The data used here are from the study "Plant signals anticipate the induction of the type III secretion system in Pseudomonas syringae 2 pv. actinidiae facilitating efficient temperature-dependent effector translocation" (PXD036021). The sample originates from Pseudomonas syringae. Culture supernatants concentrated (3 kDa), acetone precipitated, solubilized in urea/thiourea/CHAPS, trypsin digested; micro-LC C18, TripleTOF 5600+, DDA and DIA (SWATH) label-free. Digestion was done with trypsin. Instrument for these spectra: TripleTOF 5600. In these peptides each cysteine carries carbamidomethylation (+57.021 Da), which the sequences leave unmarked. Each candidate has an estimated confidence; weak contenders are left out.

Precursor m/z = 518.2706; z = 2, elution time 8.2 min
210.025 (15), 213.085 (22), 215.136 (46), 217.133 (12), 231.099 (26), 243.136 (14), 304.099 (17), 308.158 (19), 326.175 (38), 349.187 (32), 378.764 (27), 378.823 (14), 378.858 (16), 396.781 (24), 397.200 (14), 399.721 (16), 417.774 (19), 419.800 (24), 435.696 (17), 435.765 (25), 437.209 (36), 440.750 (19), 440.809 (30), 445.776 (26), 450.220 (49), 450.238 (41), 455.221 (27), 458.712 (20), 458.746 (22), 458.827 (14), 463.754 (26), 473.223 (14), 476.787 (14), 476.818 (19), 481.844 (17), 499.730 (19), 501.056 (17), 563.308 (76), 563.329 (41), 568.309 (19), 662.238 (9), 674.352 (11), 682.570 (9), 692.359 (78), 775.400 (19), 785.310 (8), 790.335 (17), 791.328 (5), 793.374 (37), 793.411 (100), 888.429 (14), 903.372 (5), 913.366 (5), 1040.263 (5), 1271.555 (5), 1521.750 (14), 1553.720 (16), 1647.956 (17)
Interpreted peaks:
* 215.136 = a2
* 243.136 = b2
* 326.175 = b3-H2O
* 349.187 = y3
* 397.200 = y7++
* 450.238 = y4
* 455.221 = b4-H2O
* 473.223 = b4
* 563.308 = y5
* 568.309 = b5-H2O
* 674.352 = y6-H2O
* 692.359 = y6
* 775.400 = y7-H2O
* 793.411 = y7
Sequence: EITELTSSR (firm)
PTMs: none
Calculated monoisotopic mass: 1034.5244 Da
Error: +2.2 ppm
Bond coverage: 5 of 8
Observed mass: 1034.527 Da
Order not fixed by the main ion series: E1-I2, S7-R9